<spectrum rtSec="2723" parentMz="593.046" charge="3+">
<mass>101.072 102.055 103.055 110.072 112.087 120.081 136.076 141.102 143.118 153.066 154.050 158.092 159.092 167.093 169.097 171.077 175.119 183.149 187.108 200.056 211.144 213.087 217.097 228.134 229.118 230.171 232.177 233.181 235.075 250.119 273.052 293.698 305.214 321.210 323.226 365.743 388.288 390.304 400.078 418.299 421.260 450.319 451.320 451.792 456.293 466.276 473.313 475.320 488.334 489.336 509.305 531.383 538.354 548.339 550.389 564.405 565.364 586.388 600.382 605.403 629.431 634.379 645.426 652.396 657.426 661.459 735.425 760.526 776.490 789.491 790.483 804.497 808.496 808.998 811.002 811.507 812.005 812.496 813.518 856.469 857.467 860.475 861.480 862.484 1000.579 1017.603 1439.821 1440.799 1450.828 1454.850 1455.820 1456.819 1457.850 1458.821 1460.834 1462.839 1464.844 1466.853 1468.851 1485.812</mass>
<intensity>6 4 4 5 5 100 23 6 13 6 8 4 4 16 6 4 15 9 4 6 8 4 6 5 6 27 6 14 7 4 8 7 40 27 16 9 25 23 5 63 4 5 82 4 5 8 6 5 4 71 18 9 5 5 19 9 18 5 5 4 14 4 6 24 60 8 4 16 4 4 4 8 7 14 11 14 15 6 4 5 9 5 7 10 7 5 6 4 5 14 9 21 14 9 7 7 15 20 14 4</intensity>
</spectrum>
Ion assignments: [(451.320, "y1"), (550.389, "y2"), (760.526, "y4"), (418.299, "b1"), (531.383, "b2"), (645.426, "b3"), (451.792, "b5 2+"), (1017.603, "b6"), (509.305, "b6 2+"), (1000.579, "b6-NH3"), (390.304, "a1"), (112.087, "R-NH3 immonium"), (305.214, "whole tag")]
Suggested sequence: [+304.2071]-ILNTRDPIVK[+304.2071]
Assignment confidence: 0.99
Modified residues: a TMTpro tag on the N-terminus and a TMTpro tag on K10 | Elemental formula: C68[13C]14H143N17[15N]4O21 | Calculated monoisotopic mass: 1776.1118 Da | Bond coverage: 7 of 9 | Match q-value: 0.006 | Protein match: Armadillo repeat-containing X-linked protein 3 (ARMCX3, Q9UH62) | Protein positions: 171-180 | Precursor neutral mass: 1776.116 Da | Residues the ladder does not order: T4-R5, P7-I8

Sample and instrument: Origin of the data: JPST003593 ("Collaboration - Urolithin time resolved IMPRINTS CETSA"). The sample was prepared from Homo sapiens. Sample conditions: strain: HEK293; material: cells; fraction: 18. The peptides result from digestion with trypsin. Instrument used: Q Exactive. Fragmentation used: HCD.